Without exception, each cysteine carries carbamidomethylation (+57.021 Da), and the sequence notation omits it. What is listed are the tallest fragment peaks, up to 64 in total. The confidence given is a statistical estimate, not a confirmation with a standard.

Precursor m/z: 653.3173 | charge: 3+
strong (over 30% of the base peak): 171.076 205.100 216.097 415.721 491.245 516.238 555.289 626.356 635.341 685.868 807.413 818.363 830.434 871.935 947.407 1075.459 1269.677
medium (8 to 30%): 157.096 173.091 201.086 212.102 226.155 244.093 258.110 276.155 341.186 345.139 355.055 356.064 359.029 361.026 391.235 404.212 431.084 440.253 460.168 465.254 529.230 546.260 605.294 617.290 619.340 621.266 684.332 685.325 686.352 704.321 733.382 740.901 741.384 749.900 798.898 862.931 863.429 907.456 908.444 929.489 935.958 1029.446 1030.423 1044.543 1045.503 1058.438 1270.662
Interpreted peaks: y(2) (276.155), y(4) (404.212), y(5) (491.245), y(6) (619.340), y(7) (733.382), y(8) (830.434), y(8)²⁺ (415.721), y(9)²⁺ (465.254), y(10) (1044.543), y(12) (1269.677), y(12)²⁺ (635.341), y(13)²⁺ (685.868), y(14)²⁺ (749.900), y(15)²⁺ (807.413), y(16)²⁺ (871.935), y(17)²⁺ (907.456), y(18)²⁺ (935.958), b(3) (216.097), b(4) (345.139), b(5) (460.168), b(10) (1029.446), y(14)-NH3²⁺ (741.384), y(15)-NH3²⁺ (798.898), y(16)-H2O²⁺ (862.931), AE-CO internal (173.091), AE internal (201.086), PN internal (212.102), PK internal (226.155), DQ internal (244.093), GAE internal (258.110), PKDV internal (440.253), PNKSGA internal (555.289), y(16)-H2O²⁺ 13C (863.429)
Proposed peptides:
1. SGAEDQTPKDVPNKSGAEK (0.99)
Mods: none | Precursor error: -4.5 ppm | Backbone bonds with an ion: 15 of 18 | Organism: Homo sapiens | Neutral mass: 1956.930 Da | Order not shown by the fragments: P8-K9, G16-A17, E18-K19

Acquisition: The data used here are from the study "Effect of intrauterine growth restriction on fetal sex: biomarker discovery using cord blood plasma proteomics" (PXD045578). The sample analysed here came from Homo sapiens. Plasma reduced with DTT, alkylated with iodoacetamide, S-trap trypsin digestion, HLB desalting; nanoLC C18 120 min gradient on Orbitrap Fusion Lumos, DDA with ion-trap HCD MS/MS. Recorded for this sample: material: cord blood plasma. Protein cleavage by trypsin. The instrument was Orbitrap Fusion Lumos, and the fragmentation method was HCD.